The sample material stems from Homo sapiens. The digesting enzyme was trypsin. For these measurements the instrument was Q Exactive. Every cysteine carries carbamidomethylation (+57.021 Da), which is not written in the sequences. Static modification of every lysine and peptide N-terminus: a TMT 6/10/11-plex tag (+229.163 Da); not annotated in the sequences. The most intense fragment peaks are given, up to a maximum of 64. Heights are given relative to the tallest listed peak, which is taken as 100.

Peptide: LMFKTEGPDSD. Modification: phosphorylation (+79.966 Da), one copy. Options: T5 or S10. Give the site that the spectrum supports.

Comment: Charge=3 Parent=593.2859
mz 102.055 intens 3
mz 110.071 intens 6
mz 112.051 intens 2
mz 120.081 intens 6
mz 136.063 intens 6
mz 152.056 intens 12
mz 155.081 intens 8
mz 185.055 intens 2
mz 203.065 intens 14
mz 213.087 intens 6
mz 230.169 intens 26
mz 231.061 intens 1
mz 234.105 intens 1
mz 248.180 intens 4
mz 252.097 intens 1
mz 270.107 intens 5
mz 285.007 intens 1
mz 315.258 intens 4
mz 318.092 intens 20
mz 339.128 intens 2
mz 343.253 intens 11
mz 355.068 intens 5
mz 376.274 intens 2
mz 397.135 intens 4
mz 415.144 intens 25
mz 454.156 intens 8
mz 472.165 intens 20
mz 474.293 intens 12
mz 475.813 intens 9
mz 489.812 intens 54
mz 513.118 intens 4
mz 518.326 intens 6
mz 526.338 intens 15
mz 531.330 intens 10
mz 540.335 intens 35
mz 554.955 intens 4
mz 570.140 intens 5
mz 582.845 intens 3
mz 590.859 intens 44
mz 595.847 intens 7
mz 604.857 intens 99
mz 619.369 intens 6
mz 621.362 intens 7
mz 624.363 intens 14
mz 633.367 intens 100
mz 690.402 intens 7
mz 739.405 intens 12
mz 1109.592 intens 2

Agreement with b5(2+) at 540.335, b6(2+) at 604.857 and b7(2+) at 633.367 is found for S10 but not for T5. Result: site S10, LMFKTEGPDS[Phospho]D.

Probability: 0.99
Peak labels: 102.06 = imm E, 120.08 = imm F, 155.08 = int(GP), 203.07 = y2-H3PO4, 213.09 = int(PD), 230.17 = tag ion, 270.11 = int(GPD), 315.26 = a1, 318.09 = y3-H3PO4, 343.25 = b1, 415.14 = y4-H3PO4, 472.17 = y5-H3PO4, 474.29 = b2, 489.81 = b4(2+), 513.12 = y4, 531.33 = b5-H2O(2+), 540.34 = b5(2+), 570.14 = y5, 595.85 = b6-H2O(2+), 604.86 = b6(2+), 621.36 = b3, 624.36 = b7-H2O(2+), 633.37 = b7(2+), 739.41 = b9(2+)